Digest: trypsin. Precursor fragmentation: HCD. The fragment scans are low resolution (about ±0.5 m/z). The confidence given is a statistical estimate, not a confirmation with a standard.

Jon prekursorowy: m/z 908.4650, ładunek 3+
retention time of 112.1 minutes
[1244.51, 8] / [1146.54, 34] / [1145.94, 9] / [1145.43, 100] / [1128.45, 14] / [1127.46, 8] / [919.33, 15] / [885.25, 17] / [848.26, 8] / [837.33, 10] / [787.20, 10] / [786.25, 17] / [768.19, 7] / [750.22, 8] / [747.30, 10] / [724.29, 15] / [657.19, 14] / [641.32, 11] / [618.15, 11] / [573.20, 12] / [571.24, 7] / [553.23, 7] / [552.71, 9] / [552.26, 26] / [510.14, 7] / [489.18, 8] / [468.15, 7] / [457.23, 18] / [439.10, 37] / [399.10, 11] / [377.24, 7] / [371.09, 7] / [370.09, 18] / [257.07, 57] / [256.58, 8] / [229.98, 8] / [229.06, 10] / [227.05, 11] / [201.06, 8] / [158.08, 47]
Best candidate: (carb)-NVLSIATITFTQFVPEATEEEVNK (prob. 90%)
Mods: carbamylation on the N-terminus
Formula: C121H191N29O42
Identified fragments: {"y4": 489.18, "y5": 618.15, "y6": 747.30, "y7": 848.26, "y8": 919.33, "y10": 1145.43, "y10²⁺": 573.20, "y11": 1244.51, "b1": 158.08, "b2": 257.07, "b3": 370.09, "b4": 457.23, "b6": 641.32, "y10-H2O": 1127.46, "y10-NH3": 1128.45, "b4-H2O": 439.10, "b7-H2O": 724.29, "b8-H2O": 837.33, "a2 or b4²⁺": 229.06, "b5-H2O or b10²⁺": 552.26}